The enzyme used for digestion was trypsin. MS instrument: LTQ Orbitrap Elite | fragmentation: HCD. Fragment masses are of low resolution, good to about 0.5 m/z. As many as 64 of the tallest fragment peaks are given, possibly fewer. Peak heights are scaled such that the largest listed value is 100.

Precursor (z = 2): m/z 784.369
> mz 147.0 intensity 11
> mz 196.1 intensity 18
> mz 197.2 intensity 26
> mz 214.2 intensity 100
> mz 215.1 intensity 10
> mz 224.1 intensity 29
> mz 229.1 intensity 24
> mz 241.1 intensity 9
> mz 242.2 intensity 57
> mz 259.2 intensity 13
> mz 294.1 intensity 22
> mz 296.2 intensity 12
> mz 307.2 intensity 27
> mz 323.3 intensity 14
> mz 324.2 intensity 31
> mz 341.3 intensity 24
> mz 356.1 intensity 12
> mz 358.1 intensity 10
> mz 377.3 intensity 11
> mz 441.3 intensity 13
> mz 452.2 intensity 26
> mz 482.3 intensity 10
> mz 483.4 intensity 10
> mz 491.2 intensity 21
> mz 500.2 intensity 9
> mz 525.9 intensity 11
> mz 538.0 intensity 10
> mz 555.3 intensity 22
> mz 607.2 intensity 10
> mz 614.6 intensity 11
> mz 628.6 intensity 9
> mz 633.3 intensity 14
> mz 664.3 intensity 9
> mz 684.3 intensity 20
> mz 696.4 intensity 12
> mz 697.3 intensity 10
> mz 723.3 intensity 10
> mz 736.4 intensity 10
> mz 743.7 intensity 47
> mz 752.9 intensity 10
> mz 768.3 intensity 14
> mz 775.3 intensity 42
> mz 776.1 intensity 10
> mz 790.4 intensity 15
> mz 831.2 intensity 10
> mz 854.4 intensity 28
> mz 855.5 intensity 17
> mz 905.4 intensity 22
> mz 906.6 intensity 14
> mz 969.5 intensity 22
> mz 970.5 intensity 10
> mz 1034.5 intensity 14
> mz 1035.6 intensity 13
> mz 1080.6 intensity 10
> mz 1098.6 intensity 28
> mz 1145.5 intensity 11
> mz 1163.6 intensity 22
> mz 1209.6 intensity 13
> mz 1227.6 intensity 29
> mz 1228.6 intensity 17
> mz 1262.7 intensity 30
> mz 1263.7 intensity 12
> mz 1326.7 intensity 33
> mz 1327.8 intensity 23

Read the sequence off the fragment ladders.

The 2+ precursor at m/z 784.369 corresponds to a neutral mass of 1566.723 Da.

y series read C-terminus first; origin at water plus a proton (19.018):
y1 147.0: +128.0 = K/Q
y2 294.1: +147.1 = perhaps F, or M(+15.99)
y3 441.3: +147.2 = F
y4 555.3: +114.0 = N
y5 684.3: +129.0 = E
y7 854.4: +170.1 = a gap, perhaps A + V, or G + L/I
y8 969.5: +115.1 = D
y9 1098.6: +129.1 = E
y10 1227.6: +129.0 = E
y11 1326.7: +99.1 = V
MH+ minus the last y ion: 241.0 = a gap, perhaps K/Q + L/I

Start at 1.007 (a proton) and follow the b series from the N-terminus:
b2 242.2: +241.2 = a gap, perhaps K/Q + L/I
b3 341.3: +99.1 = V

These singly charged ions give only part of the sequence: {241.2}VEED{170.1}ENF{147.1}(K/Q).

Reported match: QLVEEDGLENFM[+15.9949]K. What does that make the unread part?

The gap of 241.2 is QL, calculated 241.143.
The gap of 170.1 is GL, calculated 170.106.
The gap of 147.1 is M[+15.9949], calculated 147.035.
The whole peptide comes to 1566.724 Da, against 1566.723 measured.

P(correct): 99%
What each peak is:
147.0 y1
214.2 a2
224.1 b2-H2O
242.2 b2
294.1 y2
323.3 b3-H2O
324.2 b3-NH3
341.3 b3
441.3 y3
452.2 b4-H2O
555.3 y4
614.6 y10²⁺
684.3 y5
696.4 b6-H2O
775.3 precursor-H2O²⁺
854.4 y7
855.5 y7 iso1
969.5 y8
970.5 y8 iso1
1098.6 y9
1209.6 y10-H2O
1227.6 y10
1228.6 y10 iso1
1326.7 y11
1327.8 y11 iso1